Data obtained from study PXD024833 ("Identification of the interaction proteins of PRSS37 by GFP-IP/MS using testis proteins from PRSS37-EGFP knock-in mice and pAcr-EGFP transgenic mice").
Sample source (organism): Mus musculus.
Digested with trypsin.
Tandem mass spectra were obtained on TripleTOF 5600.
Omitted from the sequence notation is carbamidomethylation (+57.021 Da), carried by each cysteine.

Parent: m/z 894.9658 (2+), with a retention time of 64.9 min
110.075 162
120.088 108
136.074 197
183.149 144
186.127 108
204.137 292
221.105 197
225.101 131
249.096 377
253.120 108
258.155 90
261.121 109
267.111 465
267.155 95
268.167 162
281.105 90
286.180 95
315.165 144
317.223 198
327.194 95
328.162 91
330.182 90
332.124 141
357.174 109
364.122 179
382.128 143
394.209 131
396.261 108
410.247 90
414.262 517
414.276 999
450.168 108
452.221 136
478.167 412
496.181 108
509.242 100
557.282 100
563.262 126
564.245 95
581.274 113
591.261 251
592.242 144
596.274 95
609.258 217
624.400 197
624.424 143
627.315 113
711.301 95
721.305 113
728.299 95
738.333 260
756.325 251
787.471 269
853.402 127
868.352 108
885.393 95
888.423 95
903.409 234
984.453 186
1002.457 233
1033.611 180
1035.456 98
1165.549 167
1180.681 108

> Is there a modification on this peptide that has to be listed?
The answer is no.

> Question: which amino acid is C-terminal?
That is lysine (K).

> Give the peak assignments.
m/z 204.137: y2
m/z 317.223: y3
m/z 414.276: y4
m/z 624.400: y6
m/z 787.471: y7
m/z 1033.611: y9
m/z 1180.681: y10
m/z 267.111: b2
m/z 496.181: b4
m/z 609.258: b5
m/z 756.325: b6
m/z 903.409: b7
m/z 1002.457: b8
m/z 1165.549: b9
m/z 396.261: y4-H2O
m/z 249.096: b2-H2O
m/z 364.122: b3-H2O
m/z 478.167: b4-H2O
m/z 591.261: b5-H2O
m/z 592.242: b5-NH3
m/z 738.333: b6-H2O
m/z 885.393: b7-H2O
m/z 984.453: b8-H2O
m/z 581.274: a5
m/z 268.167: internal PLG
m/z 557.282: internal FFVY
m/z 136.074: Y immonium

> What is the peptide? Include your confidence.
1. EHDNLFFVYPIPLGK	0.99

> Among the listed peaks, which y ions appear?
y2, y3, y4, y6, y7, y9 and y10.